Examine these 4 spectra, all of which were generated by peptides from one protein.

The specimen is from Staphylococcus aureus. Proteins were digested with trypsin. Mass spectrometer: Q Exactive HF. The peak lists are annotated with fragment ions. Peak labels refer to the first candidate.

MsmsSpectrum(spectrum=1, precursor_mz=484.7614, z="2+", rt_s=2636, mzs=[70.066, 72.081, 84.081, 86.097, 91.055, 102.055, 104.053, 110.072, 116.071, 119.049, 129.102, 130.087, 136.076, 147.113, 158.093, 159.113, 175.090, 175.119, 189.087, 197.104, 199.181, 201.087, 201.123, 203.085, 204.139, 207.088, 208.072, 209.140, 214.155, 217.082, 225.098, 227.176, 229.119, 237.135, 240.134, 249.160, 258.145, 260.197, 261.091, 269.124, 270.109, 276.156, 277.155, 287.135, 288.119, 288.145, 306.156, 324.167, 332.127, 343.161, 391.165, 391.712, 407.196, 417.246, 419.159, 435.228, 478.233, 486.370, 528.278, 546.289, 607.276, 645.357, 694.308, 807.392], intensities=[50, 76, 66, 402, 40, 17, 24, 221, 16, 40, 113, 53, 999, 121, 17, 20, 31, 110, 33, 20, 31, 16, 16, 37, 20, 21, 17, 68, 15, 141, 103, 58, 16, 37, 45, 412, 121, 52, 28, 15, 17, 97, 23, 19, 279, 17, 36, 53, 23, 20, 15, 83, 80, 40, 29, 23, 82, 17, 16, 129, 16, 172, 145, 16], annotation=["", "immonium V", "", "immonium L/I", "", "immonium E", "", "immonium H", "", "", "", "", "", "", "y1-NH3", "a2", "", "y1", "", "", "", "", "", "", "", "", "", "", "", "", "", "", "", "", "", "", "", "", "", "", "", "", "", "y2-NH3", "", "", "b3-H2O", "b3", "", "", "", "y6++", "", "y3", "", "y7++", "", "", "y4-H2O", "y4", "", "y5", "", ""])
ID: VSHVEIER (prob. 0.99)

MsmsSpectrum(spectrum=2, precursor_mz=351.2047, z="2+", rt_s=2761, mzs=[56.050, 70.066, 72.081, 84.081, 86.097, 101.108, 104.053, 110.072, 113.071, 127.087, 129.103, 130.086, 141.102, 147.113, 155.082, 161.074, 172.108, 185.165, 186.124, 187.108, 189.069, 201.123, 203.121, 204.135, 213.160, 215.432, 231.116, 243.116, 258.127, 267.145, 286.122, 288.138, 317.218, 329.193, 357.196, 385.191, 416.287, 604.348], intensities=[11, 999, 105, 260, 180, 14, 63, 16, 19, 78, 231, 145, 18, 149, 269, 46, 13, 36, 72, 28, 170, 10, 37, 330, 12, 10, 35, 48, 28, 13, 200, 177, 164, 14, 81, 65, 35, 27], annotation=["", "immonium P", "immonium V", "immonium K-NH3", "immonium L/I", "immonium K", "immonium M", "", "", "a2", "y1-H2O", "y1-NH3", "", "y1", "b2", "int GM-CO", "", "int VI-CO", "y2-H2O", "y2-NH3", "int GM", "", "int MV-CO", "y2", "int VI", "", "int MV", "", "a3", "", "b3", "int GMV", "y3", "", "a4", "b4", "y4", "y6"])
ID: PGMVIGK (prob. 0.99)

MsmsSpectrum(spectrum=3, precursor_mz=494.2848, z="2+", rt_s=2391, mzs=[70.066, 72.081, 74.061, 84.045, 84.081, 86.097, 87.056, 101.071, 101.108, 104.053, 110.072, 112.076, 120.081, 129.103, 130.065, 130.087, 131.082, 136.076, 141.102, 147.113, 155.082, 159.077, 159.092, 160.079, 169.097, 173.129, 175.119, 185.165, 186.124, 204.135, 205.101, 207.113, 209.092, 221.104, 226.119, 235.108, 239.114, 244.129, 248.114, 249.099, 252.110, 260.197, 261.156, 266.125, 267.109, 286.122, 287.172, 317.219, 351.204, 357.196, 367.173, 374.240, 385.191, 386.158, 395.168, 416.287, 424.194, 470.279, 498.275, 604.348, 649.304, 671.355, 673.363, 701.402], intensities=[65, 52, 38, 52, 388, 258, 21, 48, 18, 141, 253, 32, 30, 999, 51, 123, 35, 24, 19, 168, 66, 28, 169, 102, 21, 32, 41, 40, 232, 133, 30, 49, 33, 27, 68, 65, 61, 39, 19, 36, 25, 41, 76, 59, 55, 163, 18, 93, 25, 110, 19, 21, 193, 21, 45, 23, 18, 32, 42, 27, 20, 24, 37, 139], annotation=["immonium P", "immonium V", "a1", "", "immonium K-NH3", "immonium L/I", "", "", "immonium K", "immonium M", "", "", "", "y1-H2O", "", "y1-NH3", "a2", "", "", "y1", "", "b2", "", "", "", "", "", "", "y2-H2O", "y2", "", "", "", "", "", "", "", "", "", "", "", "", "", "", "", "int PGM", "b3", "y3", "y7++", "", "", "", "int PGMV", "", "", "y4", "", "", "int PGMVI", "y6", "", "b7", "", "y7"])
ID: TGKPGMVIGK (prob. 0.99)

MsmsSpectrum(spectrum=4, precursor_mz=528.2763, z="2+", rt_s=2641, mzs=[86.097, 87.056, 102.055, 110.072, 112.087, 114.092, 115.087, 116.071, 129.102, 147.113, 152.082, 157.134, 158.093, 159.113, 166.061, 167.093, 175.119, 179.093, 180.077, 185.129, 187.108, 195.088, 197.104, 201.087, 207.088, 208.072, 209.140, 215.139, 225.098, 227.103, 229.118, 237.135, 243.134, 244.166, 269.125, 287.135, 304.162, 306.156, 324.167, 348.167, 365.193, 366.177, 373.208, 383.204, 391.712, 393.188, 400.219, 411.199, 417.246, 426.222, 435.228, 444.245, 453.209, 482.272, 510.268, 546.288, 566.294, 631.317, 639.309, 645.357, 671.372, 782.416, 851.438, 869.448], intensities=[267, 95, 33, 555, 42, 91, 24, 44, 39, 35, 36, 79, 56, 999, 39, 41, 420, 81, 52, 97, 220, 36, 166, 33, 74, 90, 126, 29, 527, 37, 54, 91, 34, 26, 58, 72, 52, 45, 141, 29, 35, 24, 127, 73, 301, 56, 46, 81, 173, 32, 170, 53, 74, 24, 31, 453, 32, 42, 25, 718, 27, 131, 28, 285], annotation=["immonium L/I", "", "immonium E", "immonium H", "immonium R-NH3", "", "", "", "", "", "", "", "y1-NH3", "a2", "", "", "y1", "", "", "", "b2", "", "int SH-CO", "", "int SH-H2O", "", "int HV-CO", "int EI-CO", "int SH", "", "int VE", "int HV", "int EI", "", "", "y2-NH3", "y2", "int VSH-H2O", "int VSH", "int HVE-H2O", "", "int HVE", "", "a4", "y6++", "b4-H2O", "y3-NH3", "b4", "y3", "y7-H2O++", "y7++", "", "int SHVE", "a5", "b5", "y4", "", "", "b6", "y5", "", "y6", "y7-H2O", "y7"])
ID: SVSHVEIER (prob. 0.99)

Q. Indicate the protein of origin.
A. Small ribosomal subunit protein uS3 (rpsC, P66552).

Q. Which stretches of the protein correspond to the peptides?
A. SVSHVEIER (50-58), VSHVEIER (51-58), TGKPGMVIGK (69-78), PGMVIGK (72-78).

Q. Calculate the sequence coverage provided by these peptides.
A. 19 of 217 residues; coverage 9%.